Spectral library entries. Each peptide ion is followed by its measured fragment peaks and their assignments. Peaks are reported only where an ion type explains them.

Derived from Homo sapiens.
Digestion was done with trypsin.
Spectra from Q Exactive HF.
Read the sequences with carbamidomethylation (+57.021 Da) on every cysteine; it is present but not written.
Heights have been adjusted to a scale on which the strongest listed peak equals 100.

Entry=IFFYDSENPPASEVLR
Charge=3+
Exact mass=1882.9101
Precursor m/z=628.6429
| ProductMz | norm. int. | Ion |
| :--- | :--- | :--- |
| 1313.639 | 3 | y12 |
| 1198.610 | 3 | y11 |
| 1016.443 | 3 | b8 |
| 982.528 | 15 | y9 |
| 868.487 | 85 | y8 |
| 850.480 | 2 | y8-H2O |
| 771.435 | 100 | y7 |
| 755.339 | 2 | b6-H2O |
| 686.320 | 2 | b5 |
| 674.382 | 19 | y6 |
| 603.343 | 17 | y5 |
| 573.235 | 3 | FFYD internal |
| 516.315 | 3 | y4 |
| 434.748 | 28 | y8 2+ |
| 426.166 | 10 | FYD internal |
| 408.228 | 9 | b3 |
| 387.270 | 5 | y3 |
| 386.220 | 6 | y7 2+ |
| 331.126 | 3 | SEN internal |
| 311.138 | 2 | FY internal |
| 295.143 | 7 | FF internal |
| 288.203 | 2 | y2 |
| 283.143 | 13 | FY-CO internal |
| 267.149 | 8 | FF-CO internal |
| 261.160 | 32 | b2 |
| 233.165 | 46 | a2 |
| 203.066 | 2 | DS internal |
| 175.119 | 8 | y1 |
| 136.076 | 17 | imm Y |
$$$$
Probability: 99%